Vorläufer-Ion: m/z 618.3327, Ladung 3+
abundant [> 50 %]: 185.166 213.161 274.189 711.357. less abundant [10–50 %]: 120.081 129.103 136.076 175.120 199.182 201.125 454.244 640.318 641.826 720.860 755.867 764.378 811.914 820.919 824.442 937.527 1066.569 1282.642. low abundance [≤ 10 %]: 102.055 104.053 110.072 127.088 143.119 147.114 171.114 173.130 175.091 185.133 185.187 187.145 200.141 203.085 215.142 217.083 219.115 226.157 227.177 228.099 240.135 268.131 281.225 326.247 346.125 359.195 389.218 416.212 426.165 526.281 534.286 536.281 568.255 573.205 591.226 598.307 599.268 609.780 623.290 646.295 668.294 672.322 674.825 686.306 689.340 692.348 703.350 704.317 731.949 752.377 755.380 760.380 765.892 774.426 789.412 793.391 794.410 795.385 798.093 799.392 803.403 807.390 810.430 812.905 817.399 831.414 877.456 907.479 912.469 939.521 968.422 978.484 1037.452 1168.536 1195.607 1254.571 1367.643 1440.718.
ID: VLLSGTSEELLANHDVR (confidence 99%)
Modifications: none; Calculated mass: 1851.9690 Da; Bond coverage: 16 of 16
Fragment annotation:
102.06,imm(E)
110.07,imm(H)
173.13,internal LS-CO
175.12,y1
185.17,a2
199.18,internal LL-CO
201.13,internal LS
213.16,b2
217.08,internal SE
227.18,internal LL
274.19,y2
326.25,b3
346.13,internal SEE
359.20,internal LSGT
389.22,y3
526.28,y4
598.31,y10²⁺
623.29,y5-NH3
640.32,y5
641.83,y11²⁺
692.35,y12²⁺
711.36,y6
720.86,y13²⁺
755.38,y14-H2O²⁺
755.87,y14-NH3²⁺
764.38,y14²⁺
811.91,y15-H2O²⁺
820.92,y15²⁺
824.44,y7
877.46,y16²⁺
937.53,y8
1066.57,y9
1195.61,y10
1282.64,y11
1440.72,y13

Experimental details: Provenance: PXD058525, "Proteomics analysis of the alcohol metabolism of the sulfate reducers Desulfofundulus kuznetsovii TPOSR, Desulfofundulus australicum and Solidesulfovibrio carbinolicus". Sample details: material: cells; genotype: wild type; treatment: electron donor: methanol; dose: 20 mM; medium: sulfate basal medium with cobalt and vitamin B12; time: mid-exponential phase. Proteins were subjected to digestion with trypsin. Acquired on Orbitrap Exploris 480 with HCD.